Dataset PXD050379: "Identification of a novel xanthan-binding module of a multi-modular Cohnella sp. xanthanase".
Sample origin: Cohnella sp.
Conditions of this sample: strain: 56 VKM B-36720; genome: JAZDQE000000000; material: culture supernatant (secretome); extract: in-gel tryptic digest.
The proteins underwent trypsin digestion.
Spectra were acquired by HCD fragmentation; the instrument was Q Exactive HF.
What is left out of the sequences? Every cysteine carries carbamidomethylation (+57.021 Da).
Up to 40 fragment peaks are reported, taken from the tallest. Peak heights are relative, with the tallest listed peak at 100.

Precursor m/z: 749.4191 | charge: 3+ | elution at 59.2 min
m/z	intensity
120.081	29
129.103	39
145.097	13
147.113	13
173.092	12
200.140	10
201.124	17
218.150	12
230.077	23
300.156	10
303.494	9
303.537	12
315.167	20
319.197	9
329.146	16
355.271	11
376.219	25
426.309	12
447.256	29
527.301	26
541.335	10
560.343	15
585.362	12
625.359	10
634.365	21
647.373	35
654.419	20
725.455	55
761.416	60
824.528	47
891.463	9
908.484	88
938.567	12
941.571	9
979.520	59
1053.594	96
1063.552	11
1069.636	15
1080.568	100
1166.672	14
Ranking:
* KILADLAVNDITAFNSLAGTAK: secure
Mods: none | Elemental formula: C100H168N26O32 | Calculated mass: 2245.2318 Da | Explained intensity: 94% | Backbone bonds with an ion: 19 of 21 | Observed mass: 2245.235 Da | Order not fixed by the main ion series: K1-L3
Fragment matches: 120.081 -> imm(F); 129.103 -> y1-18; 145.097 -> int TA-28; 147.113 -> y1; 173.092 -> int TA; 200.140 -> y2-18; 201.124 -> y2-17; 218.150 -> y2; 230.077 -> int ND; 300.156 -> int LAD; 315.167 -> int NSL; 319.197 -> y3; 329.146 -> int VND; 355.271 -> b3; 376.219 -> y4; 426.309 -> b4; 447.256 -> y5; 527.301 -> b10^2; 541.335 -> b5; 560.343 -> y6; 625.359 -> b12-18^2; 634.365 -> b12^2; 647.373 -> y7; 654.419 -> b6; 725.455 -> b7; 761.416 -> y8; 824.528 -> b8; 891.463 -> y9-17; 908.484 -> y9; 938.567 -> b9; 979.520 -> y10; 1053.594 -> b10; 1063.552 -> y11-17; 1080.568 -> y11; 1166.672 -> b11